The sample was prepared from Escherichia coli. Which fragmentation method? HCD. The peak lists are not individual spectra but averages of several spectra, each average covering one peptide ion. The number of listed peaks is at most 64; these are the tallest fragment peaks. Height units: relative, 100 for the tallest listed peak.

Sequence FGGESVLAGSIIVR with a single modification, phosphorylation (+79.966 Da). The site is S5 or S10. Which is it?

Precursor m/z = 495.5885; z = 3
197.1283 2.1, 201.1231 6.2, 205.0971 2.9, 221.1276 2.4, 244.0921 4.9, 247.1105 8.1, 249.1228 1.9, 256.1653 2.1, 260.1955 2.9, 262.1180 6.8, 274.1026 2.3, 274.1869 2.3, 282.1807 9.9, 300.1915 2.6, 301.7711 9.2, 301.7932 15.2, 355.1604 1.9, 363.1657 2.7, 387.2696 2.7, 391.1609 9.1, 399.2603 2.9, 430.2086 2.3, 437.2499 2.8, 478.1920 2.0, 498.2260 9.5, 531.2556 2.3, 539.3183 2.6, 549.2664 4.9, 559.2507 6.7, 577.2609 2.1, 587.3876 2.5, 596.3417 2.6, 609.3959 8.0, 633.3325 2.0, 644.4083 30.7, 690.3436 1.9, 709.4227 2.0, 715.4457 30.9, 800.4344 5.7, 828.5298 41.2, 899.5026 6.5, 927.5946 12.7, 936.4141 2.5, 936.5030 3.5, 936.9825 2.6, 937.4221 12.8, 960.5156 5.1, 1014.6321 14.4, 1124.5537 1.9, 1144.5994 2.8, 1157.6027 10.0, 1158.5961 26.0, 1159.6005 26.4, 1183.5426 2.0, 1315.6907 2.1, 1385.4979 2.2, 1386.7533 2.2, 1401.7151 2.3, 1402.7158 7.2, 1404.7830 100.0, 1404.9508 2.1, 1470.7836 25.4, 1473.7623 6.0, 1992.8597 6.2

The site is S5, that is, FGGES(+79.97)VLAGSIIVR. Ion(s) y6 at 644.4083, y7 at 715.4457 and y8 at 828.5298: match for S5, no match for S10.

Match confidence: confident, 99%
Assignments: y2 at 274.19, y3 at 387.27, y5 at 587.39, y6 at 644.41, y7 at 715.45, y8 at 828.53, y9 at 927.59, b2 at 205.10, b3 at 262.12, b4 at 391.16, b6-H3PO4 at 559.25, a4 at 363.17, internal GGE at 244.09